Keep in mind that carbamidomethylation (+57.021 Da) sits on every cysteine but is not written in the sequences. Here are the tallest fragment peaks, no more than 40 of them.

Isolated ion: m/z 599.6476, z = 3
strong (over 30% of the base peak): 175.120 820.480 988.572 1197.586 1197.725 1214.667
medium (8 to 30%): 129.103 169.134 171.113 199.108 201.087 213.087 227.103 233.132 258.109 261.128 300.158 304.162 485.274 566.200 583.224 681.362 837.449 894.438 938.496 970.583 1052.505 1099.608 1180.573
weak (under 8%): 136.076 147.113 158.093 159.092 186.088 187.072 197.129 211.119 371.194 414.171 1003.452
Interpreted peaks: y1 at 175.120; y7 at 820.480; y9 at 988.572; y11 at 1214.667; b2 at 171.113; b3 at 300.158; b4 at 371.194; y1-NH3 at 158.093; y10-H2O at 1099.608; int GEA at 258.109
Top hit: LGEAPDPEPAPHQALVR
Probability correct: 90%
Modified residues: none; Theoretical neutral mass: 1795.9217 Da; Precursor error: -0.4 ppm; Matched intensity: 39%; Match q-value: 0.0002; Protein's organism: Streptomyces rimosus; Neutral mass: 1795.921 Da; Residues whose order the peaks leave open: L1-G2, P5-D6, P7-E8, P9-A10, P11-V16

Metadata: Organism of origin: Streptomyces rimosus subsp. rimosus. Recorded for this sample: material: cells. The sample was digested using trypsin. The measurements were made on Q Exactive HF. Fragment m/z values are singly charged equivalents where a charge could be assigned, and as recorded otherwise.